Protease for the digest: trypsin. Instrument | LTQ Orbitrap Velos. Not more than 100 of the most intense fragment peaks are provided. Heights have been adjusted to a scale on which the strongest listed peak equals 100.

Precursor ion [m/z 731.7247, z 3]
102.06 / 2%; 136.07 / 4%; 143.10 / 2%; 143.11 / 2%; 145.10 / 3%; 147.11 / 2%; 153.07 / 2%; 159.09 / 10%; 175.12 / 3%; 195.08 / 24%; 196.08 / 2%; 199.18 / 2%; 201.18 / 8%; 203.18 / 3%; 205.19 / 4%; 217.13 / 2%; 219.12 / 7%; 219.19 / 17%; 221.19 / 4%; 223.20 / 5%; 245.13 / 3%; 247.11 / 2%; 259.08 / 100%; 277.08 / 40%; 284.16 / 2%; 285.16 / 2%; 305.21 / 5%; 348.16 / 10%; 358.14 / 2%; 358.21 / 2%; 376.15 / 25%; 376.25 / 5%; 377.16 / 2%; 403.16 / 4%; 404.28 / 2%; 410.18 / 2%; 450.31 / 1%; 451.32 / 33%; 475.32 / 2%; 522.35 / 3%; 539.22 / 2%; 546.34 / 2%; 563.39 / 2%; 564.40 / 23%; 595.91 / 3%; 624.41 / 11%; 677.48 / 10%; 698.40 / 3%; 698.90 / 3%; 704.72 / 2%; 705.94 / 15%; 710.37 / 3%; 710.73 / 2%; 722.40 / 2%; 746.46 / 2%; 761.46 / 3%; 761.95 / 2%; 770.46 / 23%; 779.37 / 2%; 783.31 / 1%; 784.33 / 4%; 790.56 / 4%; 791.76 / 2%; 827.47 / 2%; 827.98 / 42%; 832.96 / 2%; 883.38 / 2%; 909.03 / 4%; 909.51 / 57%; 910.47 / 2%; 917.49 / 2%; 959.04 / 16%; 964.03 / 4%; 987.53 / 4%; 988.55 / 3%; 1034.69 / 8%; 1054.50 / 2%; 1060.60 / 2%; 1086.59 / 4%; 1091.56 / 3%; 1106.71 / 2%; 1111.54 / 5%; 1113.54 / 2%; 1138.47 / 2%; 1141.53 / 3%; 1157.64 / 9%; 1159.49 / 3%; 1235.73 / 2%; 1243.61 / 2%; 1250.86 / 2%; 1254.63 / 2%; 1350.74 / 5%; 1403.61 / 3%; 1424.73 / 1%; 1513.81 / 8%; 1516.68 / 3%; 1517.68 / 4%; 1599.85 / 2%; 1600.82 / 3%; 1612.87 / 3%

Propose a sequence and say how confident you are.
(+42.01)-SM(+15.99)VYDEYGRPFIILK(+304.21) (high)

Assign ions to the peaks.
{"y1": 451.32, "y2": 564.40, "y3": 677.48, "y4": 790.56, "y6": 1034.69, "y7 2+": 595.91, "y8 2+": 624.41, "y9 2+": 705.94, "y10 2+": 770.46, "y11 2+": 827.98, "y12 2+": 909.51, "y13 2+": 959.04, "b2": 277.08, "b3": 376.15, "b4": 539.22, "b9": 1159.49, "b11": 1403.61, "b12": 1516.68, "y10-H2O 2+": 761.46, "y10-NH3 2+": 761.95, "b2-H2O": 259.08, "b3-H2O": 358.14, "a1": 102.06, "a3": 348.16, "PF-CO internal": 217.13, "M(+15.99)V-CO internal": 219.12, "PF internal": 245.13, "M(+15.99)V internal": 247.11, "PFI internal": 358.21, "M(+15.99)VY internal": 410.18, "imm Y": 136.07, "b12 isotope": 1517.68}

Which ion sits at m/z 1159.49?
The peak at m/z 1159.49 belongs to b9, i.e. the first 9 residues (SMVYDEYGR), charge 1+.